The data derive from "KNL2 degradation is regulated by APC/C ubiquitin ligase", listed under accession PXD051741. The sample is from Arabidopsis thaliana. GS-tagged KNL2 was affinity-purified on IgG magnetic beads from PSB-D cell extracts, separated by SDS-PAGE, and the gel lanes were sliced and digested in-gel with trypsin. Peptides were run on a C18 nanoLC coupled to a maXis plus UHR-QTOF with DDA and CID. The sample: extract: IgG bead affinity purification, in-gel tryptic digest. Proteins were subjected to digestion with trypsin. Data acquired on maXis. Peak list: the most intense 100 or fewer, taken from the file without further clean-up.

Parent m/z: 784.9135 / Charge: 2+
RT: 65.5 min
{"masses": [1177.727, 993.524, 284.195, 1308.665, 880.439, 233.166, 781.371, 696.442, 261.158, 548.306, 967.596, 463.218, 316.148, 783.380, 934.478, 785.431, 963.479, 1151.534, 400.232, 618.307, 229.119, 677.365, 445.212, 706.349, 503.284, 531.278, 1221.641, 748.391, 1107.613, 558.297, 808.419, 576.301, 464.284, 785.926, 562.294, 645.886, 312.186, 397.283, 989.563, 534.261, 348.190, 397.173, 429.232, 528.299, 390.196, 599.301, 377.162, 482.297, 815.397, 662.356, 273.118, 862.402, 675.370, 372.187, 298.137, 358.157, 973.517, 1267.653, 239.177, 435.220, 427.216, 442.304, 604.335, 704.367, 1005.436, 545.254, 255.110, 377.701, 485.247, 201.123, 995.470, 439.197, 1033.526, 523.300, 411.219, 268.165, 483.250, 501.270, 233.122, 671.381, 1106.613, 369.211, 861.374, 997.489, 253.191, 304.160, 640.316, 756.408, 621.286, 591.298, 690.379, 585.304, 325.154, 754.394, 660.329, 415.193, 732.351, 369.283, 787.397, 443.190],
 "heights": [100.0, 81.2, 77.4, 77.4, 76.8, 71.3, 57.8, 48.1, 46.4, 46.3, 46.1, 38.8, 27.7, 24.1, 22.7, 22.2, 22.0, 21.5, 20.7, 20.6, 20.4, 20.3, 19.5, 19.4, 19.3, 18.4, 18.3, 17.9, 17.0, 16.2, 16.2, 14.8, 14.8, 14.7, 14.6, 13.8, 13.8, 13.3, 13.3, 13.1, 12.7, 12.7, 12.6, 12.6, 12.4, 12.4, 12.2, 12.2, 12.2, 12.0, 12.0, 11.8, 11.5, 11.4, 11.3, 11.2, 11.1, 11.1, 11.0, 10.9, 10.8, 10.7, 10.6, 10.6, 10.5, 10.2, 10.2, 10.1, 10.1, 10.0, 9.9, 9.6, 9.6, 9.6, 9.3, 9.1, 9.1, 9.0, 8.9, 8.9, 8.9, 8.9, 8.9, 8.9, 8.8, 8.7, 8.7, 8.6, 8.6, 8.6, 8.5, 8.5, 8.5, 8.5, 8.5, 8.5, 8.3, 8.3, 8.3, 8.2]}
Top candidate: FLSDIIVYDIENK
Confidence in the match: 0.99
Other possibilities: -
Modifications: none
Molecular formula: C73H113N15O23
Bonds covered: 10 of 12
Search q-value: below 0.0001
Precursor neutral mass: 1567.812 Da
Fragment annotation:
* 233.17 = a_2
* 261.16 = b_2
* 298.14 = int LSD-H2O
* 316.15 = int LSD
* 348.19 = b_3
* 358.16 = int DIE
* 372.19 = y_3-H2O
* 390.20 = y_3
* 429.23 = int LSDI
* 435.22 = a_4
* 445.21 = b_4-H2O
* 463.22 = b_4
* 503.28 = y_4
* 548.31 = a_5
* 558.30 = b_5-H2O
* 576.30 = b_5
* 618.31 = y_5
* 671.38 = b_6-H2O
* 781.37 = y_6
* 880.44 = y_7
* 993.52 = y_8
* 1106.61 = y_9
* 1221.64 = y_10
* 1308.67 = b_11